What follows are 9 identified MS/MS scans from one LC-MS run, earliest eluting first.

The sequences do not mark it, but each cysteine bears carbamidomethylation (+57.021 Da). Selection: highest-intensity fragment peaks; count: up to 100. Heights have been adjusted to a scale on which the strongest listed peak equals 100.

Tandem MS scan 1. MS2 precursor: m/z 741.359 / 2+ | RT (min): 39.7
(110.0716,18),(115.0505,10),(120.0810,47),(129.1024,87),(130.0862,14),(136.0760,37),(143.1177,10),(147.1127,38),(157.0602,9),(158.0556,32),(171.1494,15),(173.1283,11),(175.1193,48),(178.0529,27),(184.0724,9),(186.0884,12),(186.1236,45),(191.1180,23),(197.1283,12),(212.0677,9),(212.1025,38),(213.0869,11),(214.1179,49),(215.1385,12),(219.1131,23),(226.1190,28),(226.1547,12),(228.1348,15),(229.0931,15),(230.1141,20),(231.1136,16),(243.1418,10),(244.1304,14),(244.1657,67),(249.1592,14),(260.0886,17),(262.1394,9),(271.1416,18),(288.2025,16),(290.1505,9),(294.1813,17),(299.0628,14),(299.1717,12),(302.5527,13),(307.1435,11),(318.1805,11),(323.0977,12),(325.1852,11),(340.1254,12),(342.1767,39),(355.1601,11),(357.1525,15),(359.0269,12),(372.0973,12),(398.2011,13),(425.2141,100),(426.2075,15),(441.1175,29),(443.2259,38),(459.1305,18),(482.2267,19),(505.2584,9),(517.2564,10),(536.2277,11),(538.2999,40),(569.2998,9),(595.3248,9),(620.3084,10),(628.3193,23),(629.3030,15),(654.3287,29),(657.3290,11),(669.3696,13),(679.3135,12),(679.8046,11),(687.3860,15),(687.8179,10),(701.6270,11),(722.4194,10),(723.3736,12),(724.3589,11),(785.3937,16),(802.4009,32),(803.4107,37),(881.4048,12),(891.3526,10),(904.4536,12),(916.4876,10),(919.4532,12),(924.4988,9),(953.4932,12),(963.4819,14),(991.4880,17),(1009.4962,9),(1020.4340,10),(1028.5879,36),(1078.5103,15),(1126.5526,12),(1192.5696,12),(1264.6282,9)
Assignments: 175.12 (y1), 628.32 (y5), 904.45 (y7), 991.49 (y8), 1078.51 (y9), 1192.57 (y10), 219.11 (b2), 290.15 (b3), 191.12 (a2), 110.07 (imm. H), 120.08 (imm. F), 136.08 (imm. Y)
Possible identities:
1) AFANSSYLSQHTR, probability 0.90
Share of listed intensity explained: 15% | Cleavages seen: 7 of 12 | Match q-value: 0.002 | Protein's organism: Tenebrio molitor

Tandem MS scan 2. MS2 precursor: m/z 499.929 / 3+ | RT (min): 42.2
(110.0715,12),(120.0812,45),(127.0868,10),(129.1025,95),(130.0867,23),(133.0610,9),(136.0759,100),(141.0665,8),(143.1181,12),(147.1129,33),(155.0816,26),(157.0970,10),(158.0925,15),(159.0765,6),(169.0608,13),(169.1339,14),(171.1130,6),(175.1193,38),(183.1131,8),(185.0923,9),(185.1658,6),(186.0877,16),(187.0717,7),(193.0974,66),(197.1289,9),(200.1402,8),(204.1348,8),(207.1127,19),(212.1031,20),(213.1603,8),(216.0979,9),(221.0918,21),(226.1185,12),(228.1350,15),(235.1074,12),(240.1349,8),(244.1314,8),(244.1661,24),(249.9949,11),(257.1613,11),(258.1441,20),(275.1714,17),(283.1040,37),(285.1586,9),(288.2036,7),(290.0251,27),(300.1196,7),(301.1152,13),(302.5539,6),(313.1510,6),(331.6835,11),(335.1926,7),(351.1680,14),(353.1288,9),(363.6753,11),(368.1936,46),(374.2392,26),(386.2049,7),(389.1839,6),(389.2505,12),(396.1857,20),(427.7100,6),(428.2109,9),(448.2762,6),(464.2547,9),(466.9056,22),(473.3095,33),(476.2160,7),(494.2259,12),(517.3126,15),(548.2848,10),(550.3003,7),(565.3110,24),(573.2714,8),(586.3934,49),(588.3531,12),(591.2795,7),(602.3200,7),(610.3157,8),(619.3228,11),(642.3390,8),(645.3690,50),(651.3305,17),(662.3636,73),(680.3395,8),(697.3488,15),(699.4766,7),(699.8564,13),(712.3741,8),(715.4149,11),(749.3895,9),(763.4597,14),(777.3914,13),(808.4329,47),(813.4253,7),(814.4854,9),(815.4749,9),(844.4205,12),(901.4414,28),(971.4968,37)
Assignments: 175.12 (y1), 288.20 (y2), 389.25 (y3), 517.31 (y4), 588.35 (y5), 645.37 (y6), 808.43 (y7), 971.50 (y8), 550.30 (y9^2+), 651.33 (y11^2+), 699.86 (y12^2+), 466.91 (y12^3+), 197.13 (b2), 158.09 (y1-NH3), 169.13 (a2), 749.39 (precursor^2+), 300.12 (int(PSD)), 494.23 (int(SDKY)), 591.28 (int(PSDKY)), 136.08 (imm. Y)
Possible identities:
1) VPSDKYYGAQTLR, probability 0.99
Share of listed intensity explained: 25% | Cleavages seen: 11 of 12 | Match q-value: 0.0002 | Protein's organism: Tenebrio molitor
Likely also present: EGNILVVQK, charge 2, m/z 500.30; its peaks: 147.11 (y1), 187.07 (b2), 275.17 (y2), 301.12 (b3), 374.24 (y3), 473.31 (y4), 586.39 (y5), 699.48 (y6)

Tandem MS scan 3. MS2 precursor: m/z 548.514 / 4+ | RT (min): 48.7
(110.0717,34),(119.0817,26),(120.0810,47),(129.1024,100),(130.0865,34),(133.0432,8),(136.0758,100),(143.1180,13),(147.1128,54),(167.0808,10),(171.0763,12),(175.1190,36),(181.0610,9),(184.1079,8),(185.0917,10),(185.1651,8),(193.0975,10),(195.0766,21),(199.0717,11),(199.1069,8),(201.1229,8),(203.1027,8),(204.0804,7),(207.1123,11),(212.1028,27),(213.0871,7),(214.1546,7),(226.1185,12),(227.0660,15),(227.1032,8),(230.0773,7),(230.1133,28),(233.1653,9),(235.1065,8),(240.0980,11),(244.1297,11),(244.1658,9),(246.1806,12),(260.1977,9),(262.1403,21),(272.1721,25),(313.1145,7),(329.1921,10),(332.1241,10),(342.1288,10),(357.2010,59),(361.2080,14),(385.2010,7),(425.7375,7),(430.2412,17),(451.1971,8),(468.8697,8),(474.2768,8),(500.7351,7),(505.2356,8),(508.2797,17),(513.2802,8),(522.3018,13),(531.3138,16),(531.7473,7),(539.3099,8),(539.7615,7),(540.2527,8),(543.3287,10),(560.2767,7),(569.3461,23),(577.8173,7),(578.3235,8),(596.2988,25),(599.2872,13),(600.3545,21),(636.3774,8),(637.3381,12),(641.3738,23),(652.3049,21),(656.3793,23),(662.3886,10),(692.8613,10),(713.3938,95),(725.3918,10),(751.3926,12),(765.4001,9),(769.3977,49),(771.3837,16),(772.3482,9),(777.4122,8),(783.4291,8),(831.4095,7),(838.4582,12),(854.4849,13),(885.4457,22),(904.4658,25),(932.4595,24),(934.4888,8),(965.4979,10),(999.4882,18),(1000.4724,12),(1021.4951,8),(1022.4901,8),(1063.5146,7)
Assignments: 147.11 (y1), 262.14 (y2), 361.21 (y3), 508.28 (y4), 636.38 (y5), 751.39 (y6), 425.74 (y7^2+), 965.50 (y8), 596.30 (y10^2+), 230.11 (b2), 500.74 (b8^2+), 129.10 (y1-H2O), 130.09 (y1-NH3), 244.13 (y2-H2O), 212.10 (b2-H2O), 213.09 (b2-NH3), 540.25 (b9-H2O^2+), 342.13 (int(DPE)), 110.07 (imm. H), 120.08 (imm. F)
Possible identities:
1) TQFKENHDPEDVDKFVDK, probability 0.99
Share of listed intensity explained: 28% | Cleavages seen: 10 of 17 | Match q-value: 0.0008 | Protein's organism: Tenebrio molitor

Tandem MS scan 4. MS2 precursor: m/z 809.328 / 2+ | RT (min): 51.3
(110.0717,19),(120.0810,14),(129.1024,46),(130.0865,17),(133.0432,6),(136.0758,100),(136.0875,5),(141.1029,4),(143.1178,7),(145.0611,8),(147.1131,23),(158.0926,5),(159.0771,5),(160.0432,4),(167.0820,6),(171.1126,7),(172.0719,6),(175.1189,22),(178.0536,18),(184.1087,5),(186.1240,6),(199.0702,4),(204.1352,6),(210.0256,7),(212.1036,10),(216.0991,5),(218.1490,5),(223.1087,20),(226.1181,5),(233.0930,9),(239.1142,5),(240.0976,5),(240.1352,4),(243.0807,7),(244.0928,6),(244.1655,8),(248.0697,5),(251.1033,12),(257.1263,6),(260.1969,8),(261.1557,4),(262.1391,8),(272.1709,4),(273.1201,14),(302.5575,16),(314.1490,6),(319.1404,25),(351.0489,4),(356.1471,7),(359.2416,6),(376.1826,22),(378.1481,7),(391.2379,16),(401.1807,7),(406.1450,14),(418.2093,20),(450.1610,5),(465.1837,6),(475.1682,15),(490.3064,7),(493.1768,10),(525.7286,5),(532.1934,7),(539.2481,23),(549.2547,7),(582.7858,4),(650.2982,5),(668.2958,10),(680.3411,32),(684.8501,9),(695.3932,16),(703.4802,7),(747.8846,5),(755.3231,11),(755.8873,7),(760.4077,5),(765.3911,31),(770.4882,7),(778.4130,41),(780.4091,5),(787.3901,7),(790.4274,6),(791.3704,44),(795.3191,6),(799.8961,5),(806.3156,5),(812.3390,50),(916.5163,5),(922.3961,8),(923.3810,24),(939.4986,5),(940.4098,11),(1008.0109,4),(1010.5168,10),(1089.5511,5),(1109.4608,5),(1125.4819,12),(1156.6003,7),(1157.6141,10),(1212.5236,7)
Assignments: 147.11 (y1), 262.14 (y2), 376.18 (y3), 539.25 (y4), 668.30 (y5), 755.32 (y6), 812.34 (y7), 940.41 (y8), 1125.48 (y10), 1212.52 (y11), 243.08 (b2), 406.15 (b3), 493.18 (b4), 806.32 (b7), 129.10 (y1-H2O), 130.09 (y1-NH3), 795.32 (y7-NH3), 922.40 (y8-H2O), 923.38 (y8-NH3), 525.73 (y9-H2O^2+), 475.17 (b4-H2O), 532.19 (b5-H2O), 378.15 (a3), 465.18 (a4), 273.12 (int(SGQ)), 314.15 (int(GQQ)), 401.18 (int(SGQQ)), 136.08 (imm. Y)
Possible identities:
1) [-17.0265]-QMYSGQQGSEYNDK, probability 0.99
Share of listed intensity explained: 41% | Cleavages seen: 11 of 13 | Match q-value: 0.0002

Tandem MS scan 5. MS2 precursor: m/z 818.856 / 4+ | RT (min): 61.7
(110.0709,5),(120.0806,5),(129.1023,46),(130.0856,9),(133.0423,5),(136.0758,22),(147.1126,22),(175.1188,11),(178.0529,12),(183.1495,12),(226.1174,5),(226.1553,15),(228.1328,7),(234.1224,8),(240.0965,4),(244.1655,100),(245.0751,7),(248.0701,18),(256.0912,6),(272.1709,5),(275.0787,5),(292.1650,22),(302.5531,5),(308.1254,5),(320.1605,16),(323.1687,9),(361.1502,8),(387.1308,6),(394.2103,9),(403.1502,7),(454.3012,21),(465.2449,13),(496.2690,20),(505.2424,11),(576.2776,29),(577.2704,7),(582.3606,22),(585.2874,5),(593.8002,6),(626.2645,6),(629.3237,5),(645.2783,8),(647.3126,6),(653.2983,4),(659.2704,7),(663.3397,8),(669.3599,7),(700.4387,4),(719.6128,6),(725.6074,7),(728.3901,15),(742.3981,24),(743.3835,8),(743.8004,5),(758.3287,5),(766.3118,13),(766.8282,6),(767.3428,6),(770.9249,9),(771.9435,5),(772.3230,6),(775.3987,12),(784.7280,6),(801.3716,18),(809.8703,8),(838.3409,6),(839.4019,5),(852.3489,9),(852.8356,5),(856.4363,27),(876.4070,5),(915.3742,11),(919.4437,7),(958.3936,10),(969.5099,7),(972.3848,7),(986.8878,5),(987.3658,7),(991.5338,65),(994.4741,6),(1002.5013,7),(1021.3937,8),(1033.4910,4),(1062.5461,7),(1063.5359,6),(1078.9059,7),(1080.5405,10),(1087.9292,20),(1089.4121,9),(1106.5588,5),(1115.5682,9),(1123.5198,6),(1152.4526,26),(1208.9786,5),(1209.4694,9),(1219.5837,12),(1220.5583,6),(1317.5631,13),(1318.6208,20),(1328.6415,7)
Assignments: 147.11 (y1), 244.17 (y2), 454.30 (y4), 582.36 (y6), 742.40 (y7), 856.44 (y8), 969.51 (y9), 248.07 (b2), 361.15 (b3), 626.26 (b6), 876.41 (b8), 1317.56 (b12), 659.27 (b12^2+), 772.32 (b14^2+), 852.35 (b15^2+), 958.39 (b17^2+), 986.89 (b18^2+), 1087.93 (b20^2+), 725.61 (b20^3+), 1152.45 (b21^2+), 1208.98 (b22^2+), 129.10 (y1-H2O), 130.09 (y1-NH3), 226.16 (y2-H2O), 839.40 (y8-NH3), 1080.54 (y10-H2O), 1021.39 (b19-H2O^2+), 1078.91 (b20-H2O^2+), 226.12 (int(GAP)), 387.13 (int(PEC)), 110.07 (imm. H), 133.04 (imm. C(cam))
Possible identities:
1) SCIAGHLHCSGHPECPDGSDELNCGAPIPK, probability 0.99
Share of listed intensity explained: 43% | Cleavages seen: 17 of 29 | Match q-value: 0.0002 | Protein's organism: Tenebrio molitor

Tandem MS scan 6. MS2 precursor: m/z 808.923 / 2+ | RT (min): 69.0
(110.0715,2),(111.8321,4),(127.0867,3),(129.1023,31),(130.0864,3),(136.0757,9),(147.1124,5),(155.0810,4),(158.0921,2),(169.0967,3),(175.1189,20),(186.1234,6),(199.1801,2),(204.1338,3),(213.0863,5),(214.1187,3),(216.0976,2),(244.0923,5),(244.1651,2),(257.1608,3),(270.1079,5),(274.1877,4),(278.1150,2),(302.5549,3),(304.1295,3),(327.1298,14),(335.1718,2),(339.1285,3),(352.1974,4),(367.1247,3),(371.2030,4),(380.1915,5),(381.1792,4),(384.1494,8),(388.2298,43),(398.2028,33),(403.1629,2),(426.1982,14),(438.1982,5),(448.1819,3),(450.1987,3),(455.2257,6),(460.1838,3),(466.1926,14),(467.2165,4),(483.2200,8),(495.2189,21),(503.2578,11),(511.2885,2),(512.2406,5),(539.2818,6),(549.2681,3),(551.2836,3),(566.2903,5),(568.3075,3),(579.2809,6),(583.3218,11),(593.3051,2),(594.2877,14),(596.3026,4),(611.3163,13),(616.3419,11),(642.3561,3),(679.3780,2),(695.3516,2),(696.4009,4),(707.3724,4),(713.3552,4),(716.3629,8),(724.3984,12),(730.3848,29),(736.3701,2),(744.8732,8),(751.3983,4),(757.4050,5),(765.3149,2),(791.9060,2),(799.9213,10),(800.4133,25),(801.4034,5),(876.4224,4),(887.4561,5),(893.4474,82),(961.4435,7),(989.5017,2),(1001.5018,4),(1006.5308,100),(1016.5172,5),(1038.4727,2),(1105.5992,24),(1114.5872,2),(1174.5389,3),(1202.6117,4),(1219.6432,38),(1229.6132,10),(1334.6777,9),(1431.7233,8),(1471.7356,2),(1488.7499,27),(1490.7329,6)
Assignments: 175.12 (y1), 274.19 (y2), 388.23 (y3), 503.26 (y4), 616.34 (y5), 730.38 (y6), 893.45 (y7), 1006.53 (y8), 1105.60 (y9), 1219.64 (y10), 1334.68 (y11), 1431.72 (y12), 716.36 (y12^2+), 1488.75 (y13), 744.87 (y13^2+), 186.12 (b2), 398.20 (b4), 512.24 (b5), 611.32 (b6), 724.40 (b7), 887.46 (b8), 1001.50 (b9), 1114.59 (b10), 1229.61 (b11), 158.09 (y1-NH3), 257.16 (y2-NH3), 371.20 (y3-NH3), 713.36 (y6-NH3), 876.42 (y7-NH3), 989.50 (y8-NH3), 1202.61 (y10-NH3), 169.10 (b2-NH3), 380.19 (b4-H2O), 381.18 (b4-NH3), 495.22 (b5-NH3), 593.31 (b6-H2O), 594.29 (b6-NH3), 707.37 (b7-NH3), 583.32 (a6), 696.40 (a7), 799.92 (precursor-H2O^2+), 800.41 (precursor-NH3^2+), 127.09 (int(GP-CO)), 155.08 (int(GP)), 213.09 (int(PD)), 214.12 (int(NV)), 270.11 (int(GPD)), 278.12 (int(YN)), 327.13 (int(PDN)), 384.15 (int(GPDN)), 426.20 (int(PDNV)), 539.28 (int(PDNVI)), 136.08 (imm. Y)
Possible identities:
1) KGPDNVIYNLDNVR, probability 0.99
Share of listed intensity explained: 77% | Cleavages seen: 13 of 13 | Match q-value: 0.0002 | Protein's organism: Tenebrio molitor

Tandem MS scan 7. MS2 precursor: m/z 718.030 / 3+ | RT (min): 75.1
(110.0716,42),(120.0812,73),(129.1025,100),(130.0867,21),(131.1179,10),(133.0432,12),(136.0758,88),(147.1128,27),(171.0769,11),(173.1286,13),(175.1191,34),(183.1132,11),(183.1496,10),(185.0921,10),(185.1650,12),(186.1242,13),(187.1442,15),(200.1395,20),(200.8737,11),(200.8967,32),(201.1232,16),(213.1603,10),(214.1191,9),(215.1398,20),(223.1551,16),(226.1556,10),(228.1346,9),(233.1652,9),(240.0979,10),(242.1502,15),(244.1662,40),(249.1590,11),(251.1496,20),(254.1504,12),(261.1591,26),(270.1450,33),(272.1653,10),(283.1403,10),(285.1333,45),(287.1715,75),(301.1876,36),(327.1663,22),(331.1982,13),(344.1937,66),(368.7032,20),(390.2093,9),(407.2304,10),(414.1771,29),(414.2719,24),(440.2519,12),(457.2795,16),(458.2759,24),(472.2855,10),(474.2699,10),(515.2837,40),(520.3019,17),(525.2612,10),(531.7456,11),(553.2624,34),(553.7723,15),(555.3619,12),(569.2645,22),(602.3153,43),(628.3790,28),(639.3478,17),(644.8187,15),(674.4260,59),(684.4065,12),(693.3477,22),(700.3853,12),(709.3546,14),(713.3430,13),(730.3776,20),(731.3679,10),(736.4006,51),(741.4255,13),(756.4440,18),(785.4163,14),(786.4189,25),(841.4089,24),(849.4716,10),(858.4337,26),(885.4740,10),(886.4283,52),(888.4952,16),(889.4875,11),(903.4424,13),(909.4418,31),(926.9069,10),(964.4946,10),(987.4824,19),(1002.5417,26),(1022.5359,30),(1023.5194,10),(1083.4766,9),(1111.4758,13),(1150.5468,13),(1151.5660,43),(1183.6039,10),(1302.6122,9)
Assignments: 147.11 (y1), 244.17 (y2), 331.20 (y3), 515.28 (y5), 602.32 (y6), 730.38 (y7), 858.43 (y8), 987.48 (y9), 1150.55 (y10), 226.16 (b2), 474.27 (b4), 684.41 (b6), 741.43 (b7), 888.50 (b8), 1002.54 (b9), 129.10 (y1-H2O), 130.09 (y1-NH3), 713.34 (y7-NH3), 841.41 (y8-NH3), 120.08 (imm. F), 136.08 (imm. Y)
Possible identities:
1) KPFTPIGFNYEQQSPSSPK, probability 0.99
Share of listed intensity explained: 29% | Cleavages seen: 14 of 18 | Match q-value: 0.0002 | Protein's organism: Tenebrio molitor
Likely also present: FHELGSFLDNTR, charge 2, m/z 718.35; its peaks: 175.12 (y1), 285.13 (b2), 390.21 (y3), 414.18 (b3), 909.44 (y8), 1151.57 (y10)

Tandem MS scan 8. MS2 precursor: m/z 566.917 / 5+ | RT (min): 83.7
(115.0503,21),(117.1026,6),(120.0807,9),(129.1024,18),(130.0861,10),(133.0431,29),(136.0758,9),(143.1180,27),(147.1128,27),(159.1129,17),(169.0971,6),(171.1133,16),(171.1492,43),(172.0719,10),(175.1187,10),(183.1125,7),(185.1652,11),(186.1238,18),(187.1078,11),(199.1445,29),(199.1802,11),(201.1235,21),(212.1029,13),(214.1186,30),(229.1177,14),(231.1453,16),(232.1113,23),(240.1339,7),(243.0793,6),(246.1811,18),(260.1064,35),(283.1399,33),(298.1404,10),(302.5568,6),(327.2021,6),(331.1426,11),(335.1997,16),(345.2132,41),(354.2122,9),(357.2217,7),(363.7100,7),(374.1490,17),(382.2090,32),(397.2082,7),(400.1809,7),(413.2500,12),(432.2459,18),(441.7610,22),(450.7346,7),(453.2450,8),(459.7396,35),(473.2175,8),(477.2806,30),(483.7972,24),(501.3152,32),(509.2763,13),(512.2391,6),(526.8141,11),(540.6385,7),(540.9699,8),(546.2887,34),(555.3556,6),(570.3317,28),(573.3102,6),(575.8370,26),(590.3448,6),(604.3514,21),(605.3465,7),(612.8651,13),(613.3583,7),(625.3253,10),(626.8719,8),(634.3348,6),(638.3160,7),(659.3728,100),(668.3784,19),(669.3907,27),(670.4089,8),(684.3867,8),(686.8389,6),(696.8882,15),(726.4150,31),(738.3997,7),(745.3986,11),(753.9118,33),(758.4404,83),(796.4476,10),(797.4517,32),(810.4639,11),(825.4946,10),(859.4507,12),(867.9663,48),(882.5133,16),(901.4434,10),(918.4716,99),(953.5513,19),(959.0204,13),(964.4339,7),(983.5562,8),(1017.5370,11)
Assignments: 147.11 (y1), 345.21 (y3), 669.39 (y6), 335.20 (y6^2+), 726.42 (y7), 363.71 (y7^2+), 797.45 (y8), 983.56 (y10), 555.36 (b5), 483.80 (b9^2+), 575.84 (b11^2+), 604.35 (b12^2+), 668.38 (b13^2+), 696.89 (b14^2+), 753.91 (b15^2+), 540.64 (b16^3+), 867.97 (b17^2+), 129.10 (y1-H2O), 130.09 (y1-NH3), 327.20 (y3-H2O), 120.08 (b2-NH3^2+), 659.37 (b13-H2O^2+), 745.40 (b15-NH3^2+), 859.45 (b17-NH3^2+), 959.02 (b19-H2O^2+), 357.22 (int(ISR)), 382.21 (int(GPNI)), 400.18 (int(GNLD)), 540.97 (b16^3+ M+1)
Possible identities:
1) RVVISRPTGPSGQGNLDISVAGPNIPTK, probability 0.99
Share of listed intensity explained: 34% | Cleavages seen: 15 of 27 | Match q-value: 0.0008

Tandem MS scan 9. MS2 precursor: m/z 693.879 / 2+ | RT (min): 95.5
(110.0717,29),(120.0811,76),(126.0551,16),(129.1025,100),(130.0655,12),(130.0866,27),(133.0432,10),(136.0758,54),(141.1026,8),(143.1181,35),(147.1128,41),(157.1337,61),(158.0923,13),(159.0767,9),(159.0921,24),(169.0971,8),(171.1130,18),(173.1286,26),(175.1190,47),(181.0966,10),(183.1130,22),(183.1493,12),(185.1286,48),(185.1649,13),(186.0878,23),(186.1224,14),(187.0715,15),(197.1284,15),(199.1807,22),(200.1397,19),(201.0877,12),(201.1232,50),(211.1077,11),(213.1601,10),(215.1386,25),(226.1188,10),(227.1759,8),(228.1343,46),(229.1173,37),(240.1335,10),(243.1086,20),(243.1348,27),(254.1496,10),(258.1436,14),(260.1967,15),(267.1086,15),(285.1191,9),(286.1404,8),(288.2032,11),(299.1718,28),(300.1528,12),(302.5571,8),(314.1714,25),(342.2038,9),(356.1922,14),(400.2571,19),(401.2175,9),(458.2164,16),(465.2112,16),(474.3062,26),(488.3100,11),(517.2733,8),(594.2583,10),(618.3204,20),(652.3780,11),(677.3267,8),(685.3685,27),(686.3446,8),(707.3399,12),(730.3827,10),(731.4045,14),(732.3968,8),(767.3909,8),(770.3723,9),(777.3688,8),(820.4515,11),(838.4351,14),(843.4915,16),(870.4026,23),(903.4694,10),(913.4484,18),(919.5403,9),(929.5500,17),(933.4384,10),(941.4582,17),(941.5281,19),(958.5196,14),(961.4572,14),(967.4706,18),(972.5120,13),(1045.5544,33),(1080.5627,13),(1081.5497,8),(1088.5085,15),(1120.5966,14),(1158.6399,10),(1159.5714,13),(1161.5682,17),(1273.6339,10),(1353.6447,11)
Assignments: 175.12 (y1), 474.31 (y4), 929.55 (y9), 458.22 (b3), 913.45 (b8), 158.09 (y1-NH3), 685.37 (precursor-NH3^2+), 159.09 (imm. W)
Possible identities:
1) RWDLGIGDSLVR, probability 0.85
Share of listed intensity explained: 10% | Cleavages seen: 3 of 11 | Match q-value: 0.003
Likely also present: INAFAYLECSAK, charge 2, m/z 693.84; its peaks: 147.11 (y1), 228.13 (b2), 299.17 (b3), 465.21 (y4), 594.26 (y5), 707.34 (y6), 870.40 (y7), 1088.51 (y9)

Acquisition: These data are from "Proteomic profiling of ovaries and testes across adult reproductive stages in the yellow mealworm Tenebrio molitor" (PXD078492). Material from Tenebrio molitor was analysed. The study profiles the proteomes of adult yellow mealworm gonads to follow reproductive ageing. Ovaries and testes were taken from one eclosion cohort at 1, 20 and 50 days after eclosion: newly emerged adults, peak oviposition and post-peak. Experimental condition: material: ovary; time: 1 days post-eclosion. Proteins were digested with trypsin. These are HCD spectra acquired on Q Exactive HF.